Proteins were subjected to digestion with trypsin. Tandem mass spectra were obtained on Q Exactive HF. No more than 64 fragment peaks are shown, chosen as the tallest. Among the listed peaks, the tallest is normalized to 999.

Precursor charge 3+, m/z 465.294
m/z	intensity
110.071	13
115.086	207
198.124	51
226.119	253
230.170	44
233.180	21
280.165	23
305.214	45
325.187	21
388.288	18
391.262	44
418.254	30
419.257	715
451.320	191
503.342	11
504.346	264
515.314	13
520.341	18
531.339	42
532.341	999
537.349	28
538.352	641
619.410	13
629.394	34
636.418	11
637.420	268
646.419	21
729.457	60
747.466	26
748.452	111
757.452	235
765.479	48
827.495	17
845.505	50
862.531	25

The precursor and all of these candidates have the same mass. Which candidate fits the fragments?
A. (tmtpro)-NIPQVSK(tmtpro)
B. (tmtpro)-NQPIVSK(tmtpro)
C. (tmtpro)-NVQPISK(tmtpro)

Candidate A: (tmtpro)-NIPQVSK(tmtpro). Matched b and y ions by option: 9 for A, 5 for B and 3 for C.

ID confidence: near certain
Labelled peaks:
mz,ion
451.320,y1
538.352,y2
637.420,y3
765.479,y4
862.531,y5
419.257,b1
532.341,b2
629.394,b3
757.452,b4
520.341,y2-H2O
619.410,y3-H2O
747.466,y4-H2O
748.452,y4-NH3
845.505,y5-NH3
515.314,b2-NH3
391.262,a1
504.346,a2
729.457,a4
198.124,PQ-CO internal
226.119,PQ internal
325.187,PQV internal
305.214,intact tag